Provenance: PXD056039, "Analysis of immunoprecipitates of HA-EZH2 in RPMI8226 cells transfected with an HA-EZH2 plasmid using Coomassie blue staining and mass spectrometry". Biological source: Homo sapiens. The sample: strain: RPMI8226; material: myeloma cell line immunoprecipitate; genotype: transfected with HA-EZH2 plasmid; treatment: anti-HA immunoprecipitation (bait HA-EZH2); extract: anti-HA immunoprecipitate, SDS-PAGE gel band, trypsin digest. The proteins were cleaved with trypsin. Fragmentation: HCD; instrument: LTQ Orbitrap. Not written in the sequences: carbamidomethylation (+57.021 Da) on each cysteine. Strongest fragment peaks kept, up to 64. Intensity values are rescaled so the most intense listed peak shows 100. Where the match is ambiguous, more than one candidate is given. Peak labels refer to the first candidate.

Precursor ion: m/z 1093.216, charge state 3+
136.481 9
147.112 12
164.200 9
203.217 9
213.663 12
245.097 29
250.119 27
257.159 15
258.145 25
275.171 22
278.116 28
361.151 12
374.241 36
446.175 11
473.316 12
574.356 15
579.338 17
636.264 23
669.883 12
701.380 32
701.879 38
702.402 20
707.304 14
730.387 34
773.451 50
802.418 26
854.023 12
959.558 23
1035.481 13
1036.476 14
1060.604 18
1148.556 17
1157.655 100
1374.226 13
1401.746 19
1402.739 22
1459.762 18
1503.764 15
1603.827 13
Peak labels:
- 147.11: y1 +K
- 275.17: y2 +Q
- 374.24: y3 +V
- 473.32: y4 +V
- 574.36: y5 +T
- 702.40: y6 +Q
- 773.45: y7 +A
- 959.56: y9 +SV
- 1060.60: y10 +T
- 1157.66: y11 +P
- 579.34: y11(2+)
- 1401.75: y13 +PM(+15.99)
- 701.38: y13(2+)
- 278.12: b2 +NY
- 636.26: b5 +TQE
- 707.30: b6 +A
- 1035.48: b10
- 1148.56: b11 +L
- 1503.76: b14 +QNL
- 257.16: y2-H2O
- 258.15: y2-NH3
- 361.15: b3-H2O
- 250.12: a2
- 245.10: int. PM(+15.99)
- 701.88: y13(2+) isotope
- 1036.48: b10 isotope
- 1402.74: y13 isotope
Best match: NYTQEASLGALQNLTAGSGPM(+15.99)PTSVAQTVVQK - near certain
PTMs: oxidation on M21 | Formula: C139H229N39O50S | Calculated monoisotopic mass: 3276.6296 Da | Intensity explained: 79% | Bonds covered: 17 of 31 | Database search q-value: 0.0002 | From protein: Plakophilin-2 (PKP2, Q99959) | Organism: Homo sapiens | Measured neutral mass: 3276.626 Da | Order not shown by the fragments: N1-Y2, T3-E5, S7-A10, Q12-L14, T15-G19, P20-M21, S24-V25